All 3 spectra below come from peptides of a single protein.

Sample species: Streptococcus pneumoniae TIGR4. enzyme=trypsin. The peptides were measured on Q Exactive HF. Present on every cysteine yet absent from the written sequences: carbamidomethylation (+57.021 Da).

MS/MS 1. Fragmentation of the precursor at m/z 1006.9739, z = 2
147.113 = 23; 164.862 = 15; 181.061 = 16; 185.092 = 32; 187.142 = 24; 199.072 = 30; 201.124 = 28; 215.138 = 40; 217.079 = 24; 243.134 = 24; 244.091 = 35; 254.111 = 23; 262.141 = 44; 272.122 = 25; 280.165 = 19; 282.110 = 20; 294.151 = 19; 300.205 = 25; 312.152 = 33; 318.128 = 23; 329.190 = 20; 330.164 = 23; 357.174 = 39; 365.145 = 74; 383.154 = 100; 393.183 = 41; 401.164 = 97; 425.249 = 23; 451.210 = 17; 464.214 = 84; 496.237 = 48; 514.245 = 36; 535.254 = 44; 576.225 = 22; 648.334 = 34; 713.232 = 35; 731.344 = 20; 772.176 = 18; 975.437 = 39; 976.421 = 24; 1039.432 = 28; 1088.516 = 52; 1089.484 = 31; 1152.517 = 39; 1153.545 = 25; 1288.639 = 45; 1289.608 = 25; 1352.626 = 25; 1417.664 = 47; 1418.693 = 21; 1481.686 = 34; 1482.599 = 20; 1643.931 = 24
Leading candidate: ESTTIESLIDEM(ox)LAAMDK (99%)
Assignments: 401.164 b4-H2O | 464.214 y4 | 1088.516 y10-CH4SO | 1288.639 y12-CH4SO | 262.141 y2 | 535.254 y5 | 393.183 y3 | 1152.517 y10 | 975.437 y9-CH4SO | 514.245 b5-H2O | 648.334 y6 | 1481.686 y13 | 312.152 internal-IES-H2O | 199.072 b2-H2O | 1039.432 y9 | 1352.626 y12 | 217.079 b2 | 147.113 y1 | 318.128 b3 | 330.164 internal-IES

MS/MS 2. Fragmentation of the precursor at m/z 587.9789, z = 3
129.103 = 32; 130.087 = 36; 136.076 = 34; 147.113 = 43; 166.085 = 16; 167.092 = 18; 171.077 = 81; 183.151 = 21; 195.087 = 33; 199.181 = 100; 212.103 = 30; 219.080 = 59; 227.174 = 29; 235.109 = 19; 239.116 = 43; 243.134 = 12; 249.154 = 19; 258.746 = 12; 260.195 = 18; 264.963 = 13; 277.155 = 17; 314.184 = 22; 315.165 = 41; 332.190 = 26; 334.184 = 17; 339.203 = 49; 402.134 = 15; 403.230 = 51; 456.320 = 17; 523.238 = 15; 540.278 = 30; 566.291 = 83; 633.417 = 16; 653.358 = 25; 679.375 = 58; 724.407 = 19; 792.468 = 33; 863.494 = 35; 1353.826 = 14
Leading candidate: DMPLQSNIAILYAQGK (99%)
Assignments: 199.181 internal-IL-CO | 566.291 y5 | 219.080 a2 | 679.375 y6 | 403.230 y4 | 339.203 internal-PLQ | 147.113 y1 | 315.165 y3-NH3 | 130.087 y1-NH3 | 863.494 y8 | 136.076 immonium Y | 792.468 y7 | 129.103 y1-H2O | 540.278 internal-PLQSN | 227.174 internal-IL | 332.190 y3 | 653.358 y12^2+ | 277.155 internal-LY

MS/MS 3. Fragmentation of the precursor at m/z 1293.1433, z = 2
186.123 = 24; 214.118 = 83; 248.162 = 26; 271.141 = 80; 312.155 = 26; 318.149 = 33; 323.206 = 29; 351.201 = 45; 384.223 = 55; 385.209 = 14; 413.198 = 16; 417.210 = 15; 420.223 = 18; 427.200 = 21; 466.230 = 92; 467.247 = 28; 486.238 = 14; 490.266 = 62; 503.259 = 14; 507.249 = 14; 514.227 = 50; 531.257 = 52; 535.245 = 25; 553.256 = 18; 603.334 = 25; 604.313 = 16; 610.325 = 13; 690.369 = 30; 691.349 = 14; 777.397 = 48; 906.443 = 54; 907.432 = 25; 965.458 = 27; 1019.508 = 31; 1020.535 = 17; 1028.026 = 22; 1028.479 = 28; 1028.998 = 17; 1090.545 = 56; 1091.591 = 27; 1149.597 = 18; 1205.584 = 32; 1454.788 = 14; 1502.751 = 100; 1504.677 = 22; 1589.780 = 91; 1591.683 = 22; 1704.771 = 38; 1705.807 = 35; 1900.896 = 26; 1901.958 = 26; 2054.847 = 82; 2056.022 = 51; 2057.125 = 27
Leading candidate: NVGLM(ox)PGPVDSPSLDAIESSINQTK (99%)
Assignments: 1502.751 y14 | 466.230 internal-PGPVD | 1589.780 y15 | 214.118 b2 | 271.141 b3 | 490.266 y4 | 384.223 b4 | 906.443 y8 | 531.257 b5 | 514.227 b5-NH3 | 777.397 y7 | 351.201 internal-PGPV | 318.149 internal-GLM(ox) | 1205.584 y11 | 1019.508 y20-NH3^2+ | 690.369 y6 | 312.155 internal-PVD | 248.162 y2 | 603.334 y5 | 186.123 a2 | 1028.026 y20^2+ | 553.256 internal-PGPVDS | 413.198 internal-PSLD | 385.209 internal-SPSL | 503.259 a5

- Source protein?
  Endolytic murein transglycosylase (mltG, Q8CYJ8).

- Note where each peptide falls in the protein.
  ESTTIESLIDEMLAAMDK (382-399), DMPLQSNIAILYAQGK (449-464), NVGLMPGPVDSPSLDAIESSINQTK (490-514).

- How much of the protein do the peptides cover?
  covered=59; length=551 residues; coverage=11%